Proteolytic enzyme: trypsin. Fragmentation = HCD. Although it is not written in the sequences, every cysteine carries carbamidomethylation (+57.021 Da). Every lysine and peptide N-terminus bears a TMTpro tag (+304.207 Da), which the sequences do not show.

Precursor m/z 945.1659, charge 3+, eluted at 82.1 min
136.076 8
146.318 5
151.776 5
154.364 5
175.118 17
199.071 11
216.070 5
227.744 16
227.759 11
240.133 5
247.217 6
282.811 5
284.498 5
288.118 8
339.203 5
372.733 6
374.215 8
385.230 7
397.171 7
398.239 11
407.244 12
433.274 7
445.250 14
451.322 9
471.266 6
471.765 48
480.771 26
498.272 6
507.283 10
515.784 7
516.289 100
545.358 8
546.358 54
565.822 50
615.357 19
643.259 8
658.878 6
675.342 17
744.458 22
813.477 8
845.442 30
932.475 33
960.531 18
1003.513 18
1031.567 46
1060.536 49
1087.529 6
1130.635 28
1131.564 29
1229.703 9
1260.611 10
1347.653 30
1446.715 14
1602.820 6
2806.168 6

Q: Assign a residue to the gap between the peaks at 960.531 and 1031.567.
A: The gap is 71.036, which matches alanine (A), residue mass 71.037.

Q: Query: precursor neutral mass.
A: By the relation M = (m/z − 1.00728) × 3, M is 2832.476 Da.

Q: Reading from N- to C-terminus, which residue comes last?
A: R, that is, arginine.

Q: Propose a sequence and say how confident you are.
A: QLPTSEAVVSAVSEAGASGITEAQAR (99%)

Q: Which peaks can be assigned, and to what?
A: 175.118 -> y1, 288.118 -> internal SEA, 374.215 -> y3, 433.274 -> b1, 445.250 -> y4, 546.358 -> b2, 675.342 -> y6, 744.458 -> b4, 813.477 -> b5-18, 845.442 -> y8, 932.475 -> y9, 960.531 -> b6, 1003.513 -> y10, 1031.567 -> b7, 1060.536 -> y11, 1087.529 -> y23-17^2+, 1130.635 -> b8, 1131.564 -> y12, 1229.703 -> b9, 1260.611 -> y13, 1347.653 -> y14, 1446.715 -> y15

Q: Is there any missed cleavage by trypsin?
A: There are none.

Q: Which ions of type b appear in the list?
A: b1, b2, b4, b6, b7, b8 and b9.

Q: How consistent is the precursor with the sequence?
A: The m/z calculates to 945.1669, so the error is -1.1 ppm.